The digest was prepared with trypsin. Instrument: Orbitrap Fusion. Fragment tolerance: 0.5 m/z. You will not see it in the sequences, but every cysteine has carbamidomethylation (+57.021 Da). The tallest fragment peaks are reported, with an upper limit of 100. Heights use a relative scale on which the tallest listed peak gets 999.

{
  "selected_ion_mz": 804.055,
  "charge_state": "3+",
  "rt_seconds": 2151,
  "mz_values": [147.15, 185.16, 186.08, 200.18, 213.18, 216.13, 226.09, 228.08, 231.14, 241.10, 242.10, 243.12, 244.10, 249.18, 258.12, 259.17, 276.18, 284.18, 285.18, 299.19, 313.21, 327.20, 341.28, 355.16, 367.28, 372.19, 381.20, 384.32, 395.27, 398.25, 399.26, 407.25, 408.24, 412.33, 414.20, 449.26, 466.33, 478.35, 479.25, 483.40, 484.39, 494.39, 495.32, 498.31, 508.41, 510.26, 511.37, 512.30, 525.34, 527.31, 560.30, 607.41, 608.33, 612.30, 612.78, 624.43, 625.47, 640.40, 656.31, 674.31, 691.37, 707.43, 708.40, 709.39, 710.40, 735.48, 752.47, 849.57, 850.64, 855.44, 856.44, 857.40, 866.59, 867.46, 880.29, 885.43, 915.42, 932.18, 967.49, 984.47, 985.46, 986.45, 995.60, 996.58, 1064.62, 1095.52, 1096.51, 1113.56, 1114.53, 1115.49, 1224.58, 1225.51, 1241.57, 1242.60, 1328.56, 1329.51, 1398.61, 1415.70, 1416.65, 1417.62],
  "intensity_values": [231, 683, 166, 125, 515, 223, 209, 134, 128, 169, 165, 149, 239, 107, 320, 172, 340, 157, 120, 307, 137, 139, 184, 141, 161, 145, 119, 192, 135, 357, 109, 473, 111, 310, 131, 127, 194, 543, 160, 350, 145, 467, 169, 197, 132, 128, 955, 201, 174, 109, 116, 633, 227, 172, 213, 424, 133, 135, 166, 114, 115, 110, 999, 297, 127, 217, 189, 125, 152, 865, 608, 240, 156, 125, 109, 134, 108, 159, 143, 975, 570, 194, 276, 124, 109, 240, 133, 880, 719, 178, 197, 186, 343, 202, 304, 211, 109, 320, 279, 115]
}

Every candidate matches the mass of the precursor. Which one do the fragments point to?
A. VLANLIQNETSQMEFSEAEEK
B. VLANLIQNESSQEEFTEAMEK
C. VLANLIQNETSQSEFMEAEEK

Answer: B

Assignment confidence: very high, 99%
Peak annotations:
m/z 708.40: y6
m/z 984.47: y8
m/z 511.37: b5
m/z 1113.56: y9
m/z 855.44: y7
m/z 1114.53: y9 iso1
m/z 185.16: a2
m/z 607.41: y5
m/z 856.44: y7 iso1
m/z 985.46: y8 iso1
m/z 478.35: y4
m/z 213.18: b2
m/z 407.25: y3
m/z 494.39: b5-NH3
m/z 624.43: b6
m/z 398.25: b4
m/z 483.40: a5
m/z 1241.57: y10
m/z 276.18: y2
m/z 1415.70: y12
m/z 1328.56: y11
m/z 709.39: y6 iso1
m/z 1416.65: y12 iso1
m/z 995.60: b9
m/z 1095.52: y9-H2O
m/z 147.15: y1
m/z 608.33: y5 iso1
m/z 735.48: b7-NH3
m/z 1329.51: y11 iso1
m/z 1242.60: y10 iso1
m/z 512.30: b5 iso1
m/z 1224.58: y10-NH3
m/z 752.47: b7
m/z 1225.51: y10-NH3 iso1
m/z 495.32: b5-NH3 iso1
m/z 479.25: y4 iso1
m/z 284.18: b3
m/z 866.59: b8
m/z 640.40: b12-H2O(2+)
m/z 625.47: b6 iso1
m/z 849.57: b8-NH3
m/z 996.58: b9 iso1
m/z 691.37: y6-NH3
m/z 408.24: y3 iso1
m/z 399.26: b4 iso1